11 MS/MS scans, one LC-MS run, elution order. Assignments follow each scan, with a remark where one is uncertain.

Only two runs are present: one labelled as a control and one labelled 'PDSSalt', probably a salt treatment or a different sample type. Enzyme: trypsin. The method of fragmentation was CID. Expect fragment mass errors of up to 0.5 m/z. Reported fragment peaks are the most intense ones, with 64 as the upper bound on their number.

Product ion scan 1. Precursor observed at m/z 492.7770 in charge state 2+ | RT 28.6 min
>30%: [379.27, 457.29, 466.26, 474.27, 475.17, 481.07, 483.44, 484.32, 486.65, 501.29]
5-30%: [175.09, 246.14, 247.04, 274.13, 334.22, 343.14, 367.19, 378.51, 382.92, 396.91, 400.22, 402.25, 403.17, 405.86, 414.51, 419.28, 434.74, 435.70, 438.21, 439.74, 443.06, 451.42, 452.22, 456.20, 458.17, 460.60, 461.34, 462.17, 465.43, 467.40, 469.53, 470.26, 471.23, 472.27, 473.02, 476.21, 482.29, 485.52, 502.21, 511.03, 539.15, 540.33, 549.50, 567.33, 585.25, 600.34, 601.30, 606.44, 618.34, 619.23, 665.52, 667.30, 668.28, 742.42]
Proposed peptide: ELAAVTGPAR - 0.99
Precursor error: -0.6 ppm
Explained intensity: 26%
Bonds covered: 7 of 9
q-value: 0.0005
Order not fixed by the main ion series: E1-L2
Ions assigned:
175.09: y1
246.14: y2
343.14: y3
367.19: b4-H2O
400.22: y4
419.28: y9-H2O++
466.26: b5-H2O
467.40: b5-H2O isotope
483.44: parent-H2O++
501.29: y5
502.21: y5 isotope
567.33: b6-H2O
585.25: b6
600.34: y6
601.30: y6 isotope
742.42: y8

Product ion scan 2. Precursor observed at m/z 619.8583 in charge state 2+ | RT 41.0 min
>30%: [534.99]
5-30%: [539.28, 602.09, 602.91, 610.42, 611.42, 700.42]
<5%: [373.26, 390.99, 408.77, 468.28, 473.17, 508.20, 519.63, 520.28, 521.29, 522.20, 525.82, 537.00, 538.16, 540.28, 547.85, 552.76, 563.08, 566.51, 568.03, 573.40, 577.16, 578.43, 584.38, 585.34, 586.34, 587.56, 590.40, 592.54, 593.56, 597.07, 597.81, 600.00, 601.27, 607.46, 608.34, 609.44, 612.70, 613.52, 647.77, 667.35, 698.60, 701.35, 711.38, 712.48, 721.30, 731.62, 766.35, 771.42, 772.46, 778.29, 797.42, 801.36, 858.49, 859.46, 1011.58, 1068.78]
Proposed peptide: GIPLSAPAASQVK - 0.99
Precursor error: -0.8 ppm
Explained intensity: 58%
Bonds covered: 5 of 12
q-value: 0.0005
Order not fixed by the main ion series: G1-I2, P3-L4, P7-A9, S10-K13
Ions assigned:
521.29: b6-H2O
522.20: b6-H2O isotope
525.82: y11-H2O++
534.99: y11++
539.28: b6
540.28: b6 isotope
700.42: y7
701.35: y7 isotope
771.42: y8
772.46: y8 isotope
778.29: b9
858.49: y9
859.46: y9 isotope

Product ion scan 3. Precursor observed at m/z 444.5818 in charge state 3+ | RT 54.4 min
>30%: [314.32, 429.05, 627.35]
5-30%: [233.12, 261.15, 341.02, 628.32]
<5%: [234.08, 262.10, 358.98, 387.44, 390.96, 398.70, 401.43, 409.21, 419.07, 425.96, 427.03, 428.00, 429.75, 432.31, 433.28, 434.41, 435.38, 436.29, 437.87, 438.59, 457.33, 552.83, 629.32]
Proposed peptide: IQSVIESGVFPR - 0.60; something else - 0.40
Ions assigned:
419.07: y3
438.59: parent-H2O+++
457.33: b9++

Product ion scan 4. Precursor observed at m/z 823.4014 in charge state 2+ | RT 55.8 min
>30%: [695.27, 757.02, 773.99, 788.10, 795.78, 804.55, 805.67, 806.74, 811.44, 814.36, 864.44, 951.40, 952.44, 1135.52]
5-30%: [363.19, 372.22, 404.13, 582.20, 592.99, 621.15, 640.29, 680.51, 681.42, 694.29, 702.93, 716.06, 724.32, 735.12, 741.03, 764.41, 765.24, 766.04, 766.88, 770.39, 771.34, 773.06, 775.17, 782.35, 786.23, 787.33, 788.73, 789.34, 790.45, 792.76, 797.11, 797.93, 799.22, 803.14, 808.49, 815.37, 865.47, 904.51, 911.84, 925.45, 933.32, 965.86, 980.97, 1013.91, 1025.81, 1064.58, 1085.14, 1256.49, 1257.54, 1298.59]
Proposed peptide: FAEYAISGLTETSEK - 0.99
Precursor error: -0.0 ppm
Explained intensity: 28%
Bonds covered: 8 of 14
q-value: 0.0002
Order not fixed by the main ion series: F1-E3, T10-T12, S13-K15
Ions assigned:
363.19: y3
404.13: y7++
582.20: b5
694.29: y6
695.27: b6
764.41: b7-H2O
782.35: b7
814.36: parent-H2O++
864.44: y8
865.47: y8 isotope
951.40: y9
1064.58: y10
1135.52: y11
1298.59: y12

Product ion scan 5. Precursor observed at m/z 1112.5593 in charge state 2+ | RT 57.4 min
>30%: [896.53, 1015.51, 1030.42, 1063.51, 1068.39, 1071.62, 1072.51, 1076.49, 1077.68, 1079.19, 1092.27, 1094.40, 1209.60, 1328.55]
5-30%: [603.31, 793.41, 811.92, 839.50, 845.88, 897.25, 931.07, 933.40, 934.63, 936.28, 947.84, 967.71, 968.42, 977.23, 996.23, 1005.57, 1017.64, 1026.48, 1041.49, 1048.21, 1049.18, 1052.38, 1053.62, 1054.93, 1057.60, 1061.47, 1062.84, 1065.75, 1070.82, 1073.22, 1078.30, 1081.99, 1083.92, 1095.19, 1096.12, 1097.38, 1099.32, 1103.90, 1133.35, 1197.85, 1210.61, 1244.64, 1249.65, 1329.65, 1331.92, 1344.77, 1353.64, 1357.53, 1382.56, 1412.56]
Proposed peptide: FIIEAANHPTDPEADEILTK - 0.60; something else - 0.40
Ions assigned:
603.31: y5
896.53: b8
1015.51: y9
1076.49: b10-H2O
1094.40: b10
1209.60: b11
1210.61: b11 isotope
1328.55: y12
1329.65: y12 isotope

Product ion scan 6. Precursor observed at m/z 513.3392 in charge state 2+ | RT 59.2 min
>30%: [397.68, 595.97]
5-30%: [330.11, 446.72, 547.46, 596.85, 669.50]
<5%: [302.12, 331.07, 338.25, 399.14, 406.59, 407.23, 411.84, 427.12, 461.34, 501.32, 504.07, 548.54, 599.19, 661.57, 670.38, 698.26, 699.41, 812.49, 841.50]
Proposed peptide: LAAAGIVGILK - 0.90
Precursor error: -0.6 ppm
Explained intensity: 0%
Bonds covered: 0 of 10
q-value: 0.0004
Order not fixed by the main ion series: L1-K11
Ions assigned: -

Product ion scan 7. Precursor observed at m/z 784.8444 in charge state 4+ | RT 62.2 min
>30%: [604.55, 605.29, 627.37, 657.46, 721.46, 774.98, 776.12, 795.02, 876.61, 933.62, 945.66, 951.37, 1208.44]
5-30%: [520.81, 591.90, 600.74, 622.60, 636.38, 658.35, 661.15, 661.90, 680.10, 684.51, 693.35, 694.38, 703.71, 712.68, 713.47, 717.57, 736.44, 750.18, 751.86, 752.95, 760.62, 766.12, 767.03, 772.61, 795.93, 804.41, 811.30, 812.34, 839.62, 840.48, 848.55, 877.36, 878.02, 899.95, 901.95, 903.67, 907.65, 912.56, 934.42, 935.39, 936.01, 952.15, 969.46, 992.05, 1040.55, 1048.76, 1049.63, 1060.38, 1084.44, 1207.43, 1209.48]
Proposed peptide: DGLMATHDEETANYFQGTDVHC[+57.0215]VLC[+57.0215]PR - 0.99
Precursor error: +0.0 ppm
Explained intensity: 37%
Bonds covered: 9 of 26
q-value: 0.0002
Order not fixed by the main ion series: D1-L3, M4-T11, G17-D19, V20-H21, C22-R27
Ions assigned:
600.74: b11++
636.38: b12++
657.46: y11++
693.35: b13++
721.46: y12++
774.98: b14++
795.02: y13++
804.41: y6
848.55: b15++
876.61: y14++
912.56: b16++
933.62: y15++
951.37: y24+++
1040.55: y8

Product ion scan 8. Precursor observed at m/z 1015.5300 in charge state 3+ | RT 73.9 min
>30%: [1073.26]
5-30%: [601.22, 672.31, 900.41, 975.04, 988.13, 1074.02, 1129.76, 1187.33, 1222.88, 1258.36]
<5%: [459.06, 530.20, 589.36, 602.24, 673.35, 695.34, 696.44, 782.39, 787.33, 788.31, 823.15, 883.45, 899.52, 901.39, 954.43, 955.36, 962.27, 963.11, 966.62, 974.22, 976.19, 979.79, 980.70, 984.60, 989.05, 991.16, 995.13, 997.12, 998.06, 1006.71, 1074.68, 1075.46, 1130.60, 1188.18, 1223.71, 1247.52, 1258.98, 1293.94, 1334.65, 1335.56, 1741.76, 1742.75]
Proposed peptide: [+42.0106]-STEVAAADIPVPQVEVAADAAVDTPAAKPAK - 0.90
Precursor error: -1.0 ppm
Explained intensity: 71%
Bonds covered: 7 of 30
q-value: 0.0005
Order not fixed by the main ion series: S1-V4, P10-V11, P12-K31
Ions assigned:
530.20: b5
601.22: b6
602.24: b6 isotope
672.31: b7
673.35: b7 isotope
787.33: b8
788.31: b8 isotope
900.41: b9
901.39: b9 isotope
975.04: y20++
1073.26: y22++
1129.76: y23++
1187.33: y24++
1222.88: y25++
1258.36: y26++
1293.94: y27++

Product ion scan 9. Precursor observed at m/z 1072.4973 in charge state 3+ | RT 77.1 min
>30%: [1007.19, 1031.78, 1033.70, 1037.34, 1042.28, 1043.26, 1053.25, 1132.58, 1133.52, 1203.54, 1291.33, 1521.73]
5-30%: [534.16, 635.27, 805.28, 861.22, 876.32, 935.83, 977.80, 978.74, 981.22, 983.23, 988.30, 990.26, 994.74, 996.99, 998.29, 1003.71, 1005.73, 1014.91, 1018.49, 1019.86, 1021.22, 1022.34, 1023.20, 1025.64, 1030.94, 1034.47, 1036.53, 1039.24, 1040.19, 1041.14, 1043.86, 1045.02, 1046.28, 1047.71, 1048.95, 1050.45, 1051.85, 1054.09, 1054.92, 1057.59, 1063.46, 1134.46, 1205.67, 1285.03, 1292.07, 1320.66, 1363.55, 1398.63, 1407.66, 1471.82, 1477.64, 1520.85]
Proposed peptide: TFPVSHPDEYSLFFANC[+57.0215]APETAVTMEVR - 0.90
Precursor error: -1.2 ppm
Explained intensity: 34%
Bonds covered: 11 of 27
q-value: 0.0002
Order not fixed by the main ion series: T1-Y10, L12-F13, F14-A15, P19-T21, A22-V23, M25-E26, V27-R28
Ions assigned:
534.16: y4
635.27: y5
805.28: y7
978.74: y17++
1007.19: b17++
1018.49: y9-NH3
1022.34: y18++
1033.70: b18-H2O++
1042.28: b18++
1132.58: y10
1133.52: y10 isotope
1203.54: y11
1291.33: b23++
1363.55: y12
1471.82: b26++
1477.64: y13
1520.85: b13

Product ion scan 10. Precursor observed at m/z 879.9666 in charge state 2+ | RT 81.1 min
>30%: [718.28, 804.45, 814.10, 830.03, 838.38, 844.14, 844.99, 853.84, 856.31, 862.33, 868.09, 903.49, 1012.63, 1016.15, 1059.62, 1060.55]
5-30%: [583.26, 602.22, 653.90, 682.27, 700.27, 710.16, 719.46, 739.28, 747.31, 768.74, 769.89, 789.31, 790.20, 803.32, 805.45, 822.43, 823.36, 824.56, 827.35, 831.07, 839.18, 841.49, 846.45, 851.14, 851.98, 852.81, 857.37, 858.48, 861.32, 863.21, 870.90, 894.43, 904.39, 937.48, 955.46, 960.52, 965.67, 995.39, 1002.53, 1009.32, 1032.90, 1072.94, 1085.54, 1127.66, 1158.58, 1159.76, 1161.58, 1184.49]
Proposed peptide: SIDGDLVGVVGDSWVLK - 0.90
Precursor error: -0.7 ppm
Explained intensity: 32%
Bonds covered: 7 of 16
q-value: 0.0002
Order not fixed by the main ion series: S1-L6, S13-K17
Ions assigned:
583.26: b6-H2O
682.27: b7-H2O
700.27: b7
747.31: y6
804.45: y7
805.45: y7 isotope
870.90: parent-H2O++
903.49: y8
904.39: y8 isotope
937.48: b10-H2O
955.46: b10
1002.53: y9
1012.63: b11
1059.62: y10
1060.55: y10 isotope
1127.66: b12
1158.58: y11
1159.76: y11 isotope

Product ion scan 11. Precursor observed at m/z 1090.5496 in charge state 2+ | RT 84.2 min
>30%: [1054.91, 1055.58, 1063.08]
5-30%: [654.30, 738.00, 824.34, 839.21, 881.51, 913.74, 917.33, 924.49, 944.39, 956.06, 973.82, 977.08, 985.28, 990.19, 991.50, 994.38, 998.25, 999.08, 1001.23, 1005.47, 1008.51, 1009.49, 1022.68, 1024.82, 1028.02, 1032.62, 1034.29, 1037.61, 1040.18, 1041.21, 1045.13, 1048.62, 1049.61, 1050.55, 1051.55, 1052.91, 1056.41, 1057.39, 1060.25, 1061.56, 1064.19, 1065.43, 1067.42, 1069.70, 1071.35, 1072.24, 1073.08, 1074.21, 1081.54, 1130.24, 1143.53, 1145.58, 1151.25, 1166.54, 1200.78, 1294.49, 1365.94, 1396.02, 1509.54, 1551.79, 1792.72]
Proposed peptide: C[+57.0215]NIIQGSIQGDLGGIFGFQR - 0.45; C[+57.0215]NIIQGSIQGDIGGIFGFQR - 0.45
The sequence fits with Ile and with Leu.
Ions assigned for the first candidate:
654.30: y5
824.34: y7
881.51: y8
994.38: y9
1001.23: y19-H2O++
1071.35: b10
1081.54: parent-H2O++
1166.54: y11
1294.49: y12
1509.54: b15-NH3
1551.79: y15
1792.72: y17